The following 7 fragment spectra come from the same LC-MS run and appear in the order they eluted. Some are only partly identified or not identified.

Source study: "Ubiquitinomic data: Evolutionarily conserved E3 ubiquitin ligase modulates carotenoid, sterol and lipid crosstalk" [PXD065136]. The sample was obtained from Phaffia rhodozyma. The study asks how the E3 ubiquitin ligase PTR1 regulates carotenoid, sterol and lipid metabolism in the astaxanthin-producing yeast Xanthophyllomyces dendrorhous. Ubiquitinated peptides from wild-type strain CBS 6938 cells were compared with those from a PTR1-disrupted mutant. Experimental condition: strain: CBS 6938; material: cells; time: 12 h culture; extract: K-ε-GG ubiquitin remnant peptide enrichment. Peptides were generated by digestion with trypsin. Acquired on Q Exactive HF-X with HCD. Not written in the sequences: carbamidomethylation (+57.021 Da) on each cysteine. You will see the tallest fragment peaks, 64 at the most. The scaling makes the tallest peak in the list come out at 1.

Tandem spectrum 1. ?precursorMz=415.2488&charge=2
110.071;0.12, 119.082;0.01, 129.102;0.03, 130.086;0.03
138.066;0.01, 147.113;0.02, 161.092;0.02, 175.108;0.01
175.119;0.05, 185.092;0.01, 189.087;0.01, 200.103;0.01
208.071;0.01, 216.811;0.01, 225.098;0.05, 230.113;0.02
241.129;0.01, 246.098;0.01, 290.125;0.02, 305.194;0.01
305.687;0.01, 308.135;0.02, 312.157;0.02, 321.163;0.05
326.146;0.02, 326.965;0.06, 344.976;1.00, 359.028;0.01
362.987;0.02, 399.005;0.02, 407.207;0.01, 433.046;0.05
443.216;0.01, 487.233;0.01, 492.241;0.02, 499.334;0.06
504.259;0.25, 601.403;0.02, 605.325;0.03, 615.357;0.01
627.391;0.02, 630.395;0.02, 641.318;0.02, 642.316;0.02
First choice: unidentified

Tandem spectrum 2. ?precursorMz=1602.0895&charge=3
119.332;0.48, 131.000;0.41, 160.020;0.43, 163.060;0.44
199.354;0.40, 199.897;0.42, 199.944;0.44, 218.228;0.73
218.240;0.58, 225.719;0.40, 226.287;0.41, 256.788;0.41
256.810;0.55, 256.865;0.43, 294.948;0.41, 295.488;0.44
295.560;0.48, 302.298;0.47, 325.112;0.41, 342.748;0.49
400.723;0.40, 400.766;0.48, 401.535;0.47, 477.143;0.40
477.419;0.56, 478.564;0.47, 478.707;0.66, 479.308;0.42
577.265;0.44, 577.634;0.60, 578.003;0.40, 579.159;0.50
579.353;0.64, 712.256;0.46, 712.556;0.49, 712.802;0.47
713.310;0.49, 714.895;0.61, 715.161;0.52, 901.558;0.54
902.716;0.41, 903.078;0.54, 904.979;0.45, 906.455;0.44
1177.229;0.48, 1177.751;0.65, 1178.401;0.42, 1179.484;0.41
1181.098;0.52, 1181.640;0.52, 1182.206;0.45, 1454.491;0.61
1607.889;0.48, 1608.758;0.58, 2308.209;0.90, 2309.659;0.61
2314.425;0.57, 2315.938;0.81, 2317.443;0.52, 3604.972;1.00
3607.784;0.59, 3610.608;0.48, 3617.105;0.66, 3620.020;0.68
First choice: no reliable match

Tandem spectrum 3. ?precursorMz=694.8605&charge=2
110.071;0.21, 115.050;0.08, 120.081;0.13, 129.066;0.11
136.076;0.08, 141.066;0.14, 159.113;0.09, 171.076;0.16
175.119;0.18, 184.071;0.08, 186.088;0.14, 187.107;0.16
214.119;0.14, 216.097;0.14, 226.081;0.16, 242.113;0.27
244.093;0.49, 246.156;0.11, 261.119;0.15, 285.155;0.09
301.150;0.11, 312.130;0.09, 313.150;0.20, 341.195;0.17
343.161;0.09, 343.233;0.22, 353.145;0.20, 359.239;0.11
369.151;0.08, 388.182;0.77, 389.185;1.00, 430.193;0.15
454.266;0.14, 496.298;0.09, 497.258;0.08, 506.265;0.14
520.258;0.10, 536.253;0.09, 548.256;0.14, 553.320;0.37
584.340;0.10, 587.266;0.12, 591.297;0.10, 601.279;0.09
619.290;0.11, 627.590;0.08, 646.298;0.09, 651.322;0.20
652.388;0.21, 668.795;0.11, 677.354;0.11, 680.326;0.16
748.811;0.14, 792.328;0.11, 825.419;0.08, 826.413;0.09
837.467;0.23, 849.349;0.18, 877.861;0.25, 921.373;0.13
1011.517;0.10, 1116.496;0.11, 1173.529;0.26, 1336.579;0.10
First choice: unknown

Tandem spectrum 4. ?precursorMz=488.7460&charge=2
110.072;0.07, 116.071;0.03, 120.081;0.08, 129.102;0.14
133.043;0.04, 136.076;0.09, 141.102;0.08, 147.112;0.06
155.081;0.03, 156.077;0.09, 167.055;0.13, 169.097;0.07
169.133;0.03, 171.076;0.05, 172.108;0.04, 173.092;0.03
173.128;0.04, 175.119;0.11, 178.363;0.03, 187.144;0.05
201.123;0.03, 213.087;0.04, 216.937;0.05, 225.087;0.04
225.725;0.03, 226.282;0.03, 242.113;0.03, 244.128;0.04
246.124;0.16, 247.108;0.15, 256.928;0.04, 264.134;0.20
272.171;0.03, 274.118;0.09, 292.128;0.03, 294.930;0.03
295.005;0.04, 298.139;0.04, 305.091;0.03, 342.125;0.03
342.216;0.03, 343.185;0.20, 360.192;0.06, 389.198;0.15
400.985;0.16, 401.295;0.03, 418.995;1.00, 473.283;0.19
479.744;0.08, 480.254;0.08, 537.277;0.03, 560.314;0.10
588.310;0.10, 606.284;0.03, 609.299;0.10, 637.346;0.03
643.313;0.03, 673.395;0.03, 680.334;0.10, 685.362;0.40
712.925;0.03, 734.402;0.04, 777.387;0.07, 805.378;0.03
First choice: QYPDGGIAR - low, 60%
Peak identities:
y1+ 175.119
y5+ 473.283
y6+ 588.310
y7+ 685.362
y7++ 343.185
b2+ 292.128
y3-NH3+ 342.216
b2-H2O+ 274.118
a2+ 264.134
prec-H2O++ 479.744
immonium Y 136.076

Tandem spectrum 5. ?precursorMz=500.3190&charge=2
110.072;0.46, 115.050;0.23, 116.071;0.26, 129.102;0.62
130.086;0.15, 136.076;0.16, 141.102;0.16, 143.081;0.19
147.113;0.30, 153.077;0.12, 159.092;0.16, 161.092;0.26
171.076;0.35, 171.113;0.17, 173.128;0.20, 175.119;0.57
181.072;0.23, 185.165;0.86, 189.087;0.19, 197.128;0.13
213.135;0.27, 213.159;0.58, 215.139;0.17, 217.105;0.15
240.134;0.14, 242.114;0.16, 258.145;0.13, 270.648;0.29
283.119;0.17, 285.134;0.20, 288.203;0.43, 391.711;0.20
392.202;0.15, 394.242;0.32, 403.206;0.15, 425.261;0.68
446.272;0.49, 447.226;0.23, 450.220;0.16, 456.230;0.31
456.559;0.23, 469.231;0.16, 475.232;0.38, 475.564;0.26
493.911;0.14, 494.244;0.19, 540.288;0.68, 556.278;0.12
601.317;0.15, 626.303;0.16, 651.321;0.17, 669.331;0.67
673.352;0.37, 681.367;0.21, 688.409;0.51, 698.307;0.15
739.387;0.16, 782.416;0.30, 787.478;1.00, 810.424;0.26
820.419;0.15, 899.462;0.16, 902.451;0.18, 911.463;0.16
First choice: VIVK[+114.0429]GLTR - moderate, 65%
Peak identities:
y1+ 175.119
y4+ 446.272
y5+ 688.409
y6+ 787.478
y6++ 394.242
b2+ 213.159
a2+ 185.165

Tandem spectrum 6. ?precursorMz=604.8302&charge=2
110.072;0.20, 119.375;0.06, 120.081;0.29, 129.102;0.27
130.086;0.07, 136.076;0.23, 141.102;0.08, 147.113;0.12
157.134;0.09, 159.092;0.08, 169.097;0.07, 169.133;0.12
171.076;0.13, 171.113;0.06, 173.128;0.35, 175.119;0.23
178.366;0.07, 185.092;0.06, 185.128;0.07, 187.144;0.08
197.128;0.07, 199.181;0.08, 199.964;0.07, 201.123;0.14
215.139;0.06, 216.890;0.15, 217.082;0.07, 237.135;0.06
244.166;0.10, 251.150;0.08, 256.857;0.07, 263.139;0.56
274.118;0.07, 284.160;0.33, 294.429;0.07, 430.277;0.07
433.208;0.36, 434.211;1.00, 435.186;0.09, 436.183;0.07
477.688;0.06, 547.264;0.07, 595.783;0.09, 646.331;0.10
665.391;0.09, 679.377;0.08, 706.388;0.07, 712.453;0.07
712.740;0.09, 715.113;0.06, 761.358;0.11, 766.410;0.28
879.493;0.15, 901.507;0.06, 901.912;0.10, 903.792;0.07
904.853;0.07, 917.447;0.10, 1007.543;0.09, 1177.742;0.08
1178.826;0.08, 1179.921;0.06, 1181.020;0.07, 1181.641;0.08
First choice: no peptide assigned

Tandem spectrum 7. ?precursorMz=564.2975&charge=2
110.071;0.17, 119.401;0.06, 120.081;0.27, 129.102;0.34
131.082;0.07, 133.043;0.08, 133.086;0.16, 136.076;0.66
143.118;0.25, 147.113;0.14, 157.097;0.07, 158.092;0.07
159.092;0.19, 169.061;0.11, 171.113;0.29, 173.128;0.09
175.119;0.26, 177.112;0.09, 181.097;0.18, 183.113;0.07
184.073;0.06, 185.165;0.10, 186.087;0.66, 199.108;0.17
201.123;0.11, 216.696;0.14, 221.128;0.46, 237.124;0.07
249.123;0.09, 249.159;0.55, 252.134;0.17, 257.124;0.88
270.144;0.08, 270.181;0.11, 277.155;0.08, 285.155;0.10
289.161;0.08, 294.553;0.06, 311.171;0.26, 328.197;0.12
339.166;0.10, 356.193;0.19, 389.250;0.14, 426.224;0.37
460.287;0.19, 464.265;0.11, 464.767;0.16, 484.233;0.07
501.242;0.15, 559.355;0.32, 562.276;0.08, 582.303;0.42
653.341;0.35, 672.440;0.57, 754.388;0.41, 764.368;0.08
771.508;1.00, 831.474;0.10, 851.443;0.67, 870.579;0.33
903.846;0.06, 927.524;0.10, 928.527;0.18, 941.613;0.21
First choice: YLPTAPFYR - high, 90%
Intensity explained: 32%
From protein: HAT (Half-A-TPR) repeat-containing protein (A0A0F7SX66)
Peak identities:
y1+ 175.119
y4+ 582.303
y5+ 653.341
y6+ 754.388
y7+ 851.443
y7++ 426.224
b2+ 277.155
y1-NH3+ 158.092
b3-H2O+ 356.193
a2+ 249.159
int PTA-H2O 252.134
int PTA 270.144
immonium F 120.081
immonium Y 136.076
Probably mixed in: ANAVVLVATIR, 2+, precursor 563.85. Ions: b2+ 186.087, b3+ 257.124, y3+ 389.250, y4+ 460.287, y5+ 559.355, y6+ 672.440, y7+ 771.508, y8+ 870.579, y9+ 941.613